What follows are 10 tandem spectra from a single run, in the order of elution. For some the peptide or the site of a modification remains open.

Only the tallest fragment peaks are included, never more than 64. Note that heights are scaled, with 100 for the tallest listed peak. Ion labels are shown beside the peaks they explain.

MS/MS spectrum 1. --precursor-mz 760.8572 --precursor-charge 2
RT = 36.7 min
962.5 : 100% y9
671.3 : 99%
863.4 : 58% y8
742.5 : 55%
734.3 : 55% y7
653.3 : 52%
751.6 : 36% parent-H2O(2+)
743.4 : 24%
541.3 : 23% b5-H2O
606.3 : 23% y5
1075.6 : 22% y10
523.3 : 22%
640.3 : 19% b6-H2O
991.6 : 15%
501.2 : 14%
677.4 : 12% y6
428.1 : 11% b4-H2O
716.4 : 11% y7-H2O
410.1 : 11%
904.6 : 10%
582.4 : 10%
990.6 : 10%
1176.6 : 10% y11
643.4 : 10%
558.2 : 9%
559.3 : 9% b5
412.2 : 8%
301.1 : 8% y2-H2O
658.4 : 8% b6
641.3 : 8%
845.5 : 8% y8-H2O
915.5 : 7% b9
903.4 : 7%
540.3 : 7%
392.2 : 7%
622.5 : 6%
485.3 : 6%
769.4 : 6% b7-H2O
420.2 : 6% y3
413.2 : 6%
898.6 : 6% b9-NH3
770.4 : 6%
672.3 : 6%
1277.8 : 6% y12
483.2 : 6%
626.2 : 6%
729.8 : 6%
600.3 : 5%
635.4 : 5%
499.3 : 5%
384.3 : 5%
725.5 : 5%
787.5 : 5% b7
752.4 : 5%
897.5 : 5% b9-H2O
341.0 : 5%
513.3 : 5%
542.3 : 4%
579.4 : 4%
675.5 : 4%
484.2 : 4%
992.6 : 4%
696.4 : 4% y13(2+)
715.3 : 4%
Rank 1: ENTTIVEGAGETD(cam)K
ID confidence: tentative
Lower-ranked matches: ENTTIVEGAGE(cam)TDK - doubtful

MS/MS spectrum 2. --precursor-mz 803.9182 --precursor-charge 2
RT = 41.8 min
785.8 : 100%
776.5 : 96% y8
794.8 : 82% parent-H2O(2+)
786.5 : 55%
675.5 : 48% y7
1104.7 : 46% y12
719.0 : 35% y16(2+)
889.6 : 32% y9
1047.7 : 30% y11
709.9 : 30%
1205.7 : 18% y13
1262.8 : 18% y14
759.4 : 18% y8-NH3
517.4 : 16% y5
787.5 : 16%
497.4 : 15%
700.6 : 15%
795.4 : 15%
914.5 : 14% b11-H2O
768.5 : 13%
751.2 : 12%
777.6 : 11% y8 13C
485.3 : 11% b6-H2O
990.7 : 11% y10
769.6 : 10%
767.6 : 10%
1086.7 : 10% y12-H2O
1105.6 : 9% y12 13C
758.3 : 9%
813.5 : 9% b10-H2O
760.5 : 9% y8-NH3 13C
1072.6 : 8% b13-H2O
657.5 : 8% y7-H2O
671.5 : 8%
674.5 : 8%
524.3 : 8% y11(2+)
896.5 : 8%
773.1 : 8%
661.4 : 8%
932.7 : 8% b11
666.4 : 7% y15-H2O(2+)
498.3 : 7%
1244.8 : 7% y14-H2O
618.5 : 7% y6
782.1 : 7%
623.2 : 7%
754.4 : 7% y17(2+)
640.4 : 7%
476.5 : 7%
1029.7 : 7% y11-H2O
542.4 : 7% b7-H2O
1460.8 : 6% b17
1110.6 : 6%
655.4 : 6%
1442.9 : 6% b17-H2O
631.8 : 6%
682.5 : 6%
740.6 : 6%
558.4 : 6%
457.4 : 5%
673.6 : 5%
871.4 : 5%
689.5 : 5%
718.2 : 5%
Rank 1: VASSGTGGTITGTGEALK
ID confidence: confident
Precursor error: +0.5 ppm
Residues the ladder does not order: G14-L17

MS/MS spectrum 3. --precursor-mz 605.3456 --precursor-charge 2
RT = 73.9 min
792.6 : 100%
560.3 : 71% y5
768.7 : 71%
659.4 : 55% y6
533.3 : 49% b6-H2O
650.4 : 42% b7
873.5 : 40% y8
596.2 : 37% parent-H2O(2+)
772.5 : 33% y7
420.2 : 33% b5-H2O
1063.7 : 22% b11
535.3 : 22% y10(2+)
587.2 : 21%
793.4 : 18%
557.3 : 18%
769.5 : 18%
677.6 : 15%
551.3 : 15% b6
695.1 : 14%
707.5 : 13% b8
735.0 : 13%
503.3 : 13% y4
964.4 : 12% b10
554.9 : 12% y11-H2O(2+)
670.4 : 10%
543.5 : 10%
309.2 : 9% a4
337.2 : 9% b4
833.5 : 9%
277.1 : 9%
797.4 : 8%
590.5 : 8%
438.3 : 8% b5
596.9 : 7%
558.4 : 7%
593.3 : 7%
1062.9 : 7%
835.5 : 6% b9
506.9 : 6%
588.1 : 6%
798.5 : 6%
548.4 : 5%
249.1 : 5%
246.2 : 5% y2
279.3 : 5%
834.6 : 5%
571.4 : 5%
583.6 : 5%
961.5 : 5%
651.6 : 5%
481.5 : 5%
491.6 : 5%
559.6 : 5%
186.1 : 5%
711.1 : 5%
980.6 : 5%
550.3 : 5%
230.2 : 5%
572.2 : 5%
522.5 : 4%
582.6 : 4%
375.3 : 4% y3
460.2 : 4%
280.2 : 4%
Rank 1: (+26)-GGPVTLVGQEVK
ID confidence: fairly confident
Precursor error: +0.1 ppm
Residues the ladder does not order: G1-G2, P3-V4

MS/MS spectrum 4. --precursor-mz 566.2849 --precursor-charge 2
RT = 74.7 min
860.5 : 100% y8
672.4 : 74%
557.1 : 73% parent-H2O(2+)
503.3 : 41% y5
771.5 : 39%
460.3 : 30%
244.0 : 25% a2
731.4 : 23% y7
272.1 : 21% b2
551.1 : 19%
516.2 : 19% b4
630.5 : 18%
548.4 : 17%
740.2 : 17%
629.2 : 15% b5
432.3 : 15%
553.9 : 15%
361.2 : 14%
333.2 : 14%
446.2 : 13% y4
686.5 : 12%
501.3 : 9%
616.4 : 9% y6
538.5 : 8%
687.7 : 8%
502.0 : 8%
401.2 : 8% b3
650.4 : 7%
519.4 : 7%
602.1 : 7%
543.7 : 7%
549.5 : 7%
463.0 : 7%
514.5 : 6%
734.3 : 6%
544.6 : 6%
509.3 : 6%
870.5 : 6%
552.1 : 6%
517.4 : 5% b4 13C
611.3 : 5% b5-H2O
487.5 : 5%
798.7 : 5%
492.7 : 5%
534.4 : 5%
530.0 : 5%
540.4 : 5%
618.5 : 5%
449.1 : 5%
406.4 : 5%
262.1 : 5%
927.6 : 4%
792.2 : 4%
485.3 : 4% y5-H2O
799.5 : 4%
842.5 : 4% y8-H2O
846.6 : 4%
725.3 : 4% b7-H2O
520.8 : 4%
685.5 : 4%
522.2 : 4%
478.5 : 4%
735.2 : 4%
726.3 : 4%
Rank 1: (cam)-DVEDLGGTLR
ID confidence: leaning
Lower-ranked matches: D(cam)VEDLGGTLR - doubtful

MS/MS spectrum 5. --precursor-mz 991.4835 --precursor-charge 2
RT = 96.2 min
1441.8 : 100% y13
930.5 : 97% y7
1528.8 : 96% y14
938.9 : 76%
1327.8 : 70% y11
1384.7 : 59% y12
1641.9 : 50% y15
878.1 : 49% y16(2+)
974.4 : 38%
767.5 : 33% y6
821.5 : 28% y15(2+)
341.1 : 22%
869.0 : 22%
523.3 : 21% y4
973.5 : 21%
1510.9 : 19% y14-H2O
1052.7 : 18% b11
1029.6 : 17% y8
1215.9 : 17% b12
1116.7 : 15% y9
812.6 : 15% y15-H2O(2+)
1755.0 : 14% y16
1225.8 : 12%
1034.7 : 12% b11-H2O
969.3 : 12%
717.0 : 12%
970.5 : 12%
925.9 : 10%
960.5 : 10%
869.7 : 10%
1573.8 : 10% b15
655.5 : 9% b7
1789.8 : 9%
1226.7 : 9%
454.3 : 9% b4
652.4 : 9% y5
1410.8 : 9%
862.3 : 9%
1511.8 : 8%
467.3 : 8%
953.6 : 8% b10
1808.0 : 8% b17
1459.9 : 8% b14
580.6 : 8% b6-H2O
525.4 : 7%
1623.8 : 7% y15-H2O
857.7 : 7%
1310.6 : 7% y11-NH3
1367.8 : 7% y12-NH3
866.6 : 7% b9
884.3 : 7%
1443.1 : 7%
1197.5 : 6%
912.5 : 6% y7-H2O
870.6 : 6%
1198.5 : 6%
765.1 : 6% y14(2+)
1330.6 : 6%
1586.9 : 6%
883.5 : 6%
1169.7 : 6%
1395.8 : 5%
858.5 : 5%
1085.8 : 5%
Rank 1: (cam)-GIILSGGPNSVYDENSFR
ID confidence: leaning

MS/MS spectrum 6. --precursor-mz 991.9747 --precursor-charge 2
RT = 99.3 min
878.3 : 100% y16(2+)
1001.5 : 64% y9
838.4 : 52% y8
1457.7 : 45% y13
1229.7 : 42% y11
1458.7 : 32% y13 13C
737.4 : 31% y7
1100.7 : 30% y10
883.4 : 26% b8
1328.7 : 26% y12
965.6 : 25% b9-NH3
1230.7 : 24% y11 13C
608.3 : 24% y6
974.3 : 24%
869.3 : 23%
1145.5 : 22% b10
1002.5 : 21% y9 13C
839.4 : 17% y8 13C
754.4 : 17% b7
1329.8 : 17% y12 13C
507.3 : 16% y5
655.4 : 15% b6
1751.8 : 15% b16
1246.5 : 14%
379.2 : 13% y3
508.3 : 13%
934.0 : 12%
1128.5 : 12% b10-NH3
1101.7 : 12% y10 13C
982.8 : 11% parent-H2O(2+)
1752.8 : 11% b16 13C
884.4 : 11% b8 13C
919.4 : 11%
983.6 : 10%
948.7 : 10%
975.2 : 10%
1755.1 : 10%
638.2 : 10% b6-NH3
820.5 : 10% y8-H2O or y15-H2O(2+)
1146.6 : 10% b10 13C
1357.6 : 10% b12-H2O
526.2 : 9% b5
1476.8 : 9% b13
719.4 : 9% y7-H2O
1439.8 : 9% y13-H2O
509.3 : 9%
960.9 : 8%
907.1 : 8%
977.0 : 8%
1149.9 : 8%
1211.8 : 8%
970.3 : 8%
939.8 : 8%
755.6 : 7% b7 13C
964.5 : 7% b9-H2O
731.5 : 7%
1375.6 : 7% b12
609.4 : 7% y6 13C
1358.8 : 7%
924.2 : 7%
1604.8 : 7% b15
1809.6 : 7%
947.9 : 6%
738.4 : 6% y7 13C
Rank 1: (cam)-GNPTVEVEVYTETGAFGR
ID confidence: leaning

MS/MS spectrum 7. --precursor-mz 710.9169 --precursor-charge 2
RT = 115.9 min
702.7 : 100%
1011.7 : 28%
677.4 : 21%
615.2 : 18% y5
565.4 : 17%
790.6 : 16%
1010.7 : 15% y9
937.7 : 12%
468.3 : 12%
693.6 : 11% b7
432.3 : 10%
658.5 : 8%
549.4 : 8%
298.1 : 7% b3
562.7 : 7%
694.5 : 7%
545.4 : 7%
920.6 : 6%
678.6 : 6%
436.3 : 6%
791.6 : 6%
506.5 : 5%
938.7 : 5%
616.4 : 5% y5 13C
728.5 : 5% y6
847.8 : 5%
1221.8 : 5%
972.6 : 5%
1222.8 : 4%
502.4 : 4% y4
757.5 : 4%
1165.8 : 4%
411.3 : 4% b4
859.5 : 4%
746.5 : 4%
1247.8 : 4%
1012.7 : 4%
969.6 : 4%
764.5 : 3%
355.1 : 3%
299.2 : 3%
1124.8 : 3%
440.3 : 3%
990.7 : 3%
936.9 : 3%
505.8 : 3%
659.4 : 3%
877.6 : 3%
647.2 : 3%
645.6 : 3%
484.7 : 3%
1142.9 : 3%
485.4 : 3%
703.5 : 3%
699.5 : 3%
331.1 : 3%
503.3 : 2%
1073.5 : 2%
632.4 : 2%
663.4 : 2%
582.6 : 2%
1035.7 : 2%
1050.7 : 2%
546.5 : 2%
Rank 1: (+26)-TAVLPANLIQAQR
ID confidence: fairly confident
Precursor error: -0.4 ppm
Residues the ladder does not order: T1-V3, P5-N7, Q10-R13

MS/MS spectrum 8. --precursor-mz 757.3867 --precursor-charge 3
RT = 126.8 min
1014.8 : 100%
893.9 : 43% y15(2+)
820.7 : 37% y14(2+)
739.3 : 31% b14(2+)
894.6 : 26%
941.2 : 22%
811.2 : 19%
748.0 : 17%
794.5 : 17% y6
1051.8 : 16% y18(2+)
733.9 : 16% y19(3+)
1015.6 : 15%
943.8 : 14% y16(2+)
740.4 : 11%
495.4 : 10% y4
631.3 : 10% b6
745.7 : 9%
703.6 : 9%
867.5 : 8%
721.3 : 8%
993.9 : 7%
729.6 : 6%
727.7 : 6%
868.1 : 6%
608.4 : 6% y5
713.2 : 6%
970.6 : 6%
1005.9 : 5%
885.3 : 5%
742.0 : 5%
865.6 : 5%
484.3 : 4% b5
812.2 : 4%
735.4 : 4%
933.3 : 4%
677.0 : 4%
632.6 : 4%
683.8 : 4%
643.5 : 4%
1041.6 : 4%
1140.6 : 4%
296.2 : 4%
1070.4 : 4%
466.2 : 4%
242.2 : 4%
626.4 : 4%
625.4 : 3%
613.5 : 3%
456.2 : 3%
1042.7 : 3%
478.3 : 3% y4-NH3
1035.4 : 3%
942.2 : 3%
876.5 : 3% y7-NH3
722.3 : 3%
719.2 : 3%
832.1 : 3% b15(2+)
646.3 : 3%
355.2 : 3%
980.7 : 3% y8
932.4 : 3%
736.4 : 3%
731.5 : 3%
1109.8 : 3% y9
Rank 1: APDTVFPFSQAESVWLPNHK
ID confidence: fairly confident
Precursor error: +9.5 ppm
Residues the ladder does not order: D3-T4, P7-A11, S13-V14, P17-K20

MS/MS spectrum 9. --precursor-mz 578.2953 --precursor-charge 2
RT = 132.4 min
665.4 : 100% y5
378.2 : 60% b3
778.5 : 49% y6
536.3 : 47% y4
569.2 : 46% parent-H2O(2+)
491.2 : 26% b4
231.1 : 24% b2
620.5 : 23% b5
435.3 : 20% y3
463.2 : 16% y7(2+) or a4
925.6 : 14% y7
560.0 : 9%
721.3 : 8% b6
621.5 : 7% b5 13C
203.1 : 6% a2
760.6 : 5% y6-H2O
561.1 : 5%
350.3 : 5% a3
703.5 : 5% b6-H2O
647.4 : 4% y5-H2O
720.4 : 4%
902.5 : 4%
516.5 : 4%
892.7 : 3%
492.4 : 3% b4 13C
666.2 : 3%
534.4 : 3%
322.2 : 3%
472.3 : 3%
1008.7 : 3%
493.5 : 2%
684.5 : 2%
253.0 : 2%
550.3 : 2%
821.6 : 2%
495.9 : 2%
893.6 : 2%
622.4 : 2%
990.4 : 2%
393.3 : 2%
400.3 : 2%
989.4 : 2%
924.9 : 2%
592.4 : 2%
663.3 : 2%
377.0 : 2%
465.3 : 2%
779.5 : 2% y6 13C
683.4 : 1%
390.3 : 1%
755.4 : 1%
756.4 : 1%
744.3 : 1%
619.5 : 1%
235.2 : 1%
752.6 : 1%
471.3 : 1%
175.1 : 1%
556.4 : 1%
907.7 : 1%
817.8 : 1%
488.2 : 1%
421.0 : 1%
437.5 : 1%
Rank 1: (+26)-FGFIETPYR
ID confidence: fairly confident
Precursor error: +0.0 ppm
Residues the ladder does not order: F1-G2, P7-R9

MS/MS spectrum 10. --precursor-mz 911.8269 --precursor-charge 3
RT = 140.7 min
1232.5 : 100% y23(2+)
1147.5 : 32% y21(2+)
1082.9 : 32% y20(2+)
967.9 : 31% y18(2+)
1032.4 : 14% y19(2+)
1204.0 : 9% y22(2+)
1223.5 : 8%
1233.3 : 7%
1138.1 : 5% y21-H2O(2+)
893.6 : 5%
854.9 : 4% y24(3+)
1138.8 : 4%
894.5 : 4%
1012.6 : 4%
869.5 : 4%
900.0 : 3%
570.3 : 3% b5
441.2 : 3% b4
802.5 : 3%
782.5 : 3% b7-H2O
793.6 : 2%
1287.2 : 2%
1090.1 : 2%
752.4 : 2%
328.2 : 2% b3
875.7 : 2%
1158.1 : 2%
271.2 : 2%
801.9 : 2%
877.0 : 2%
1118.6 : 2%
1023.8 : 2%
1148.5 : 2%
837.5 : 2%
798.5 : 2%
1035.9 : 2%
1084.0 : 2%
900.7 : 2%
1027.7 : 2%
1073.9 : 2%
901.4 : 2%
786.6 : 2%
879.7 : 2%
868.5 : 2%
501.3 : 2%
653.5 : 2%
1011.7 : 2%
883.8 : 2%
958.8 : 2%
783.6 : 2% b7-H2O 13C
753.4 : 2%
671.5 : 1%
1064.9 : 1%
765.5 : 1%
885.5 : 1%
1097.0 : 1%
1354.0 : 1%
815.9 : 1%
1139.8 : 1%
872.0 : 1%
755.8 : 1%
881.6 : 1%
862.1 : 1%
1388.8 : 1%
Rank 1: (cam)-NVGLETEPNVEAIAELKPDLIIGNK
ID confidence: tentative

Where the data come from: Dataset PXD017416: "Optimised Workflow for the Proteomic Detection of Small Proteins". Source species: Bacillus subtilis subsp. subtilis str. 168. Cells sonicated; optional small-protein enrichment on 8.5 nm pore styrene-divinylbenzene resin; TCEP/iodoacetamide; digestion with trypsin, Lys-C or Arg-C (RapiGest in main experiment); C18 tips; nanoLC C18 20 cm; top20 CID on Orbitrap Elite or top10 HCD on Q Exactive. Sample details: strain: 168 trp+; material: cells; extract: trypsin digest; method: LTQ Orbitrap Elite, CID. The protease here was trypsin. Ions fragmented via CID. Fragments were measured at unit resolution, so match them within 0.5 m/z.